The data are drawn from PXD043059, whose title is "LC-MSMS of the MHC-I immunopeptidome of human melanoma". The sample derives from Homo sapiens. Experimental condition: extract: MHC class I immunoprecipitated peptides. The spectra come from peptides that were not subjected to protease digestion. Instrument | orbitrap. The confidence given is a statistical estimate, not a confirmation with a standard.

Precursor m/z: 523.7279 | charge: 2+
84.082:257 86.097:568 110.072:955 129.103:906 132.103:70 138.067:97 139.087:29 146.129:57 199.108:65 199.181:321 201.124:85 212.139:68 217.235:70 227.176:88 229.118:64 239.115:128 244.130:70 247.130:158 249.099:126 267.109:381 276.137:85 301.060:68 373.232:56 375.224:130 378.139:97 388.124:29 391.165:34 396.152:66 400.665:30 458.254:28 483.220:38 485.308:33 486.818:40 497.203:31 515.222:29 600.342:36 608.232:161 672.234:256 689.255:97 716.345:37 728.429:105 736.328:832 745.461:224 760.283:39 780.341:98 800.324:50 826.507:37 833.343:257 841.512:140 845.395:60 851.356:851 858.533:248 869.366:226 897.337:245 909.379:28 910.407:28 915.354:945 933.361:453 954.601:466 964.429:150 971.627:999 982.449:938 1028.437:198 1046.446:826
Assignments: 84.082 (immonium K-NH3), 86.097 (immonium L/I), 110.072 (immonium H), 132.103 (y1), 229.118 (y2-H2O), 239.115 (a2), 247.130 (y2), 249.099 (b2-H2O), 267.109 (b2), 375.224 (y3), 378.139 (b3-H2O), 391.165 (internal-M(+15.99)KD), 396.152 (b3), 400.665 (b6++), 515.222 (precursor-NH3++), 608.232 (b5-CH4SO), 672.234 (b5), 716.345 (y6-CH4SO), 736.328 (b6-CH4SO), 780.341 (y6), 800.324 (b6), 845.395 (y7-CH4SO), 851.356 (b7-CH4SO), 897.337 (b7-H2O), 909.379 (y7), 915.354 (b7), 1046.446 (precursor)
What it could be:
#1 HEEEM(+15.99)KDL (high, 99%)
Formula: C42H67N11O18S
Explained intensity: 52%
Bonds covered: 6 of 7
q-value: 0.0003
Observed mass: 1045.441 Da